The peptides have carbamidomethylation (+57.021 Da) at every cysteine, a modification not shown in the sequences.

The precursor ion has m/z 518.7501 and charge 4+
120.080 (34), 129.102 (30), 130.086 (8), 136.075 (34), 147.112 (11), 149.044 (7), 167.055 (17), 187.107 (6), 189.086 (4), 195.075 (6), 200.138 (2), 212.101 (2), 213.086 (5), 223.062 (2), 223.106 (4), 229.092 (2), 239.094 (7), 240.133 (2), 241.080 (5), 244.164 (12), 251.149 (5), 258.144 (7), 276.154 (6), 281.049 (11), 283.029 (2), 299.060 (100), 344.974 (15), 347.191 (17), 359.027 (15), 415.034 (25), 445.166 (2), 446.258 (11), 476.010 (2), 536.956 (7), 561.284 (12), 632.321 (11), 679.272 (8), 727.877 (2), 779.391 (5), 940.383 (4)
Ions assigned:
y1: 147.11
y2: 276.15
y3: 347.19
y4: 446.26
y5: 561.28
y6: 632.32
y7: 779.39
y1-H2O: 129.10
y1-NH3: 130.09
y2-H2O: 258.14
b2-NH3: 241.08
immonium F: 120.08
immonium Y: 136.08
Top hit: QEYSEDDKKAVFADVAEK [probable, 90%]
Modifications: none
Organism: Saccharomyces cerevisiae
Observed mass: 2070.971 Da
Residues the ladder does not order: Q1-V11

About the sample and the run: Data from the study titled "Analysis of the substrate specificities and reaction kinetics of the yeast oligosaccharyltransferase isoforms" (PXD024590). Species: Saccharomyces cerevisiae. Recorded for this sample: strain: BY4742 derivative; material: purified oligosaccharyltransferase complex; genotype: OST3 complex only (ost6 deletion, OST3 overexpression, OST4-1D4 tag); extract: tryptic peptides, EndoH deglycosylated. The digesting enzyme was trypsin. The mass spectrometer used was Q Exactive, with HCD as the fragmentation method.